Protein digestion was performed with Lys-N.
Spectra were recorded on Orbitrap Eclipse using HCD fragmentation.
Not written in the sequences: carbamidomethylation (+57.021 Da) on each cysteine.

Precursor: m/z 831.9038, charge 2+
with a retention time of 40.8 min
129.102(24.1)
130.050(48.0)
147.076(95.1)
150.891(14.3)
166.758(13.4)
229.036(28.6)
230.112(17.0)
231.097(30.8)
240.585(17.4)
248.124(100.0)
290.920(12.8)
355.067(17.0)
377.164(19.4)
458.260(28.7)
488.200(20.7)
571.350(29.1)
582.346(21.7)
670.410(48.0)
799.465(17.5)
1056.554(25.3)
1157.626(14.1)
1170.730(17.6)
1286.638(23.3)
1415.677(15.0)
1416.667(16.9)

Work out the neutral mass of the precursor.
First m/z − 1.00728, then × 2: 1661.793 Da.

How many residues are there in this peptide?
14 residues.

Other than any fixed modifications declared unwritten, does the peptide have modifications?
Nope.

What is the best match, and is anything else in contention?
  KETVIVEEQTEETQ | secure

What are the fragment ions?
y_2 = 248.124, y_1 = 147.076, y_1-NH3 = 130.050, b_6 = 670.410, y_2-NH3 = 231.097, b_5 = 571.350, b_4 = 458.260, b_9 = 1056.554, b_11 = 1286.638, y_4-H2O = 488.200, y_3 = 377.164, b_7 = 799.465, y_2-H2O = 230.112, b_12 = 1415.677

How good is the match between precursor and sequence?
Taking 831.9071 as the calculated m/z, the error equals -3.9 ppm.

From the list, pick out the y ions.
y1, y2 and y3.